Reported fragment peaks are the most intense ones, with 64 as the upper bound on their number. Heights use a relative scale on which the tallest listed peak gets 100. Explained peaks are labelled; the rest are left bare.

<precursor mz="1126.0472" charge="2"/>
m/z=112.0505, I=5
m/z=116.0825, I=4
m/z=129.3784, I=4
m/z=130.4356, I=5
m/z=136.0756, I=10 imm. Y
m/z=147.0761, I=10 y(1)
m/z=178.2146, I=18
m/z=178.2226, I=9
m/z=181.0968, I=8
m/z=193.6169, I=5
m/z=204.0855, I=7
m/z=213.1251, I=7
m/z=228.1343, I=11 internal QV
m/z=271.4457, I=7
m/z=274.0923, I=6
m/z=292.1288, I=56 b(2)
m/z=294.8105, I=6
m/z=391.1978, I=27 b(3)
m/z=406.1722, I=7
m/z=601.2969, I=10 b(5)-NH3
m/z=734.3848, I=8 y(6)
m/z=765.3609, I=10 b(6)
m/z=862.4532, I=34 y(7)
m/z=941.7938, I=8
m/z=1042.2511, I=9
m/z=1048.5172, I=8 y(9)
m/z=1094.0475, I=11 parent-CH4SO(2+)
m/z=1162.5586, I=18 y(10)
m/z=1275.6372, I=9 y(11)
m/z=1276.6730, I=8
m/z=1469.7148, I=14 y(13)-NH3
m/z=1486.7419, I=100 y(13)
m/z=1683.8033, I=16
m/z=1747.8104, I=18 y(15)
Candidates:
#1 YQVLNM[+15.9949]PNLNADQRNGFIQ (99%)
Mods: oxidation on M6 | Chemical formula: C97H151N29O31S | Mass error: -2.4 ppm | Intensity explained: 72% | Bond coverage: 10 of 18 | Taxon: Staphylococcus aureus | Residues whose order the peaks leave open: Y1-Q2, N5-M6, P7-N8, A11-D12, R14-I18

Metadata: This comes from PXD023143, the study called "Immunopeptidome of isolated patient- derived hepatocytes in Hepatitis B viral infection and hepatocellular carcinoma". Material from Homo sapiens was analysed. Conditions of this sample: extract: HLA-I bound peptides (immunoprecipitation). Protease treatment was omitted before the peptides were measured. Instrument and fragmentation method: Orbitrap Fusion Lumos, HCD.